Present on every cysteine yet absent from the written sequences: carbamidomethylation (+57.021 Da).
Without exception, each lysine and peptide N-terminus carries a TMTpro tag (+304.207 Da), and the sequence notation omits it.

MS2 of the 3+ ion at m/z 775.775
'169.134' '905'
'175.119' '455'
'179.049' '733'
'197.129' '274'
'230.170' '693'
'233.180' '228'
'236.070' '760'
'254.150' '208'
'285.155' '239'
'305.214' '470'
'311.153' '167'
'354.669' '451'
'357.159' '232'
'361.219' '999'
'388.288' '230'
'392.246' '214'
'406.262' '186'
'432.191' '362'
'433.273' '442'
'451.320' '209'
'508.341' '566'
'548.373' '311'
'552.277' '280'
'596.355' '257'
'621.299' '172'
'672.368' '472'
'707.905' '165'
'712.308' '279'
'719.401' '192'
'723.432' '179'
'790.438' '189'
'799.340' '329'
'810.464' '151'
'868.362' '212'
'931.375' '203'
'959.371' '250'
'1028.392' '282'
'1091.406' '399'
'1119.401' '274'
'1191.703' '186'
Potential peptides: {"KSSLSSSETSSQGK": 0.85}
Chemical formula: C79[13C]21H172N20[15N]6O35; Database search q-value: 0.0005; Precursor neutral mass: 2324.303 Da; Order not shown by the fragments: K1-E8, S11-Q12
Assigned peaks:
305.214	cleaved tag
451.320	y(1)
508.341	y(2)
707.905	b(8)++
723.432	y(4)
810.464	y(5)

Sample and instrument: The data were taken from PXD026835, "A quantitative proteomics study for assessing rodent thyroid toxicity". Sample: Rattus norvegicus. Sample details: strain: Wistar (RjHan:WI), male; material: liver; fraction: 2. Digested with trypsin. The spectra come from Q Exactive HF, and fragmentation was by HCD.